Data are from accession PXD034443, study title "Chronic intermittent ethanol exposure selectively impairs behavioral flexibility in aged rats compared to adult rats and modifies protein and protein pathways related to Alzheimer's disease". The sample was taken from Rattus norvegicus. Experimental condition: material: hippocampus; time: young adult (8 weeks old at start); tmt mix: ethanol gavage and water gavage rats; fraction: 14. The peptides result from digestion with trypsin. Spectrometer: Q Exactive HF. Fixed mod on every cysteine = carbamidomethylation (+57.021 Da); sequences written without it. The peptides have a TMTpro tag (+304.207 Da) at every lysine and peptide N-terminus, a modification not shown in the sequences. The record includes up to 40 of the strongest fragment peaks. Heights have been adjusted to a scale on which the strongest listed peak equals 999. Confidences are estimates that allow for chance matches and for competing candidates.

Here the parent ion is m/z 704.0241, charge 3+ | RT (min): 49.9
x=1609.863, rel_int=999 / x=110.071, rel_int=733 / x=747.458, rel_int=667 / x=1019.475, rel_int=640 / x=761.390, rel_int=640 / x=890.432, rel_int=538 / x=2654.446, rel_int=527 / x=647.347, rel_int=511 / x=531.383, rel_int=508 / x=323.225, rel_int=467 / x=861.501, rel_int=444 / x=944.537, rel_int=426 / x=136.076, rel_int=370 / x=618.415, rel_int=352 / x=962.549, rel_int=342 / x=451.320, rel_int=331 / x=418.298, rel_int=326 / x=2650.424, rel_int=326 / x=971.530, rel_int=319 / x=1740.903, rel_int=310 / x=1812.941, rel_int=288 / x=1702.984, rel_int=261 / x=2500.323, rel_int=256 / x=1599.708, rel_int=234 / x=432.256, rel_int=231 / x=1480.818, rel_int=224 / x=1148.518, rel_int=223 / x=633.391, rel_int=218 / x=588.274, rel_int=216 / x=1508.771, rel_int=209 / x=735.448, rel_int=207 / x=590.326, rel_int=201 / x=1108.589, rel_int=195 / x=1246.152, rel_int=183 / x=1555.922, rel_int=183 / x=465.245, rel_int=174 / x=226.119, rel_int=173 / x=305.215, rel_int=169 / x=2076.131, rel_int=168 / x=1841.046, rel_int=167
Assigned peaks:
- 305.215: intact tag
- 418.298: b1
- 432.256: y4
- 531.383: b2
- 590.326: y6
- 618.415: b3
- 647.347: y7
- 747.458: b4
- 761.390: y8
- 861.501: b5
- 890.432: y9
- 944.537: b6-18
- 962.549: b6
- 1019.475: y10
- 1148.518: y11
Peptide: LLSENTEEENGGTGVTR
P(correct): 99%
Elemental formula: C80[13C]7H145N23[15N]2O35
Monoisotopic mass: 2109.0510 Da
Precursor error: -0.3 ppm
Explained intensity: 45%
Bond coverage: 12 of 16
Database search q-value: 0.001
Species: Rattus norvegicus
Neutral mass: 2109.050 Da